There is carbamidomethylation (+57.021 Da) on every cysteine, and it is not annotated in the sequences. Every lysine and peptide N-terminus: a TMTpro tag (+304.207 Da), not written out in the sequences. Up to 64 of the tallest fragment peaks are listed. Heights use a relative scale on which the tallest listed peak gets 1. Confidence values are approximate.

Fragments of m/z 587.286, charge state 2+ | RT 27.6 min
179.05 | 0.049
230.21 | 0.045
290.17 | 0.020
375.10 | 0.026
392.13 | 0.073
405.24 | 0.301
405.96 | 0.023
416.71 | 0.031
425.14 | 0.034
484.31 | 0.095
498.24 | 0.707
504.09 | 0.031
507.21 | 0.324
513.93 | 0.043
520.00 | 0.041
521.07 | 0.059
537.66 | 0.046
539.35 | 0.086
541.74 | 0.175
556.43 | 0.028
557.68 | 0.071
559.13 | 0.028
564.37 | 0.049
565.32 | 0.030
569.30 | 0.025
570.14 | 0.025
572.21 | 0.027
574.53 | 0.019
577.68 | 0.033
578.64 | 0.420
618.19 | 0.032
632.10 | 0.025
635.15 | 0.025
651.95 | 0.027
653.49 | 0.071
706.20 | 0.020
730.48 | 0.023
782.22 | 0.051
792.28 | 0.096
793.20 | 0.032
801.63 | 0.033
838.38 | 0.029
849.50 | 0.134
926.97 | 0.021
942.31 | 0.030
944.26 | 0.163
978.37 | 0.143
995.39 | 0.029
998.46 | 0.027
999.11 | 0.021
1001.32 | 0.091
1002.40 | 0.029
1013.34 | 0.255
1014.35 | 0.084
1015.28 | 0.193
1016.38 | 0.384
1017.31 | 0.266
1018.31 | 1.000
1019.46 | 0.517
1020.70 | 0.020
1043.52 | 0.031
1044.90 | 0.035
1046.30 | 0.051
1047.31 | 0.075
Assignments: y(1) = 179.05, y(6) = 782.22, b(1) = 392.13, b(2) = 539.35, b(4)++ = 405.24, b(6) = 995.39, b(6)++ = 498.24, y(4)-NH3 = 504.09, y(5)-NH3 = 618.19, b(4)-NH3 = 792.28, b(5)-NH3 = 849.50, b(6)-NH3 = 978.37, a(5) = 838.38, b(4)-NH3 M+1 = 793.20
Rank 1: SFNRGEC
Match confidence: 95%
Formula: C42[13C]7H77N13[15N]2O16S; Calculated mass: 1172.5569 Da; Matched intensity: 26%; Stretches of unproven order: N3-R4, G5-E6

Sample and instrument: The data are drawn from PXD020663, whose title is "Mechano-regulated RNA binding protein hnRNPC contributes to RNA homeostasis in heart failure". The biological material was derived from Homo sapiens. The sample was digested using trypsin. Tandem mass spectra were obtained on Orbitrap Fusion Lumos by means of CID fragmentation. Expect fragment mass errors of up to 0.5 m/z.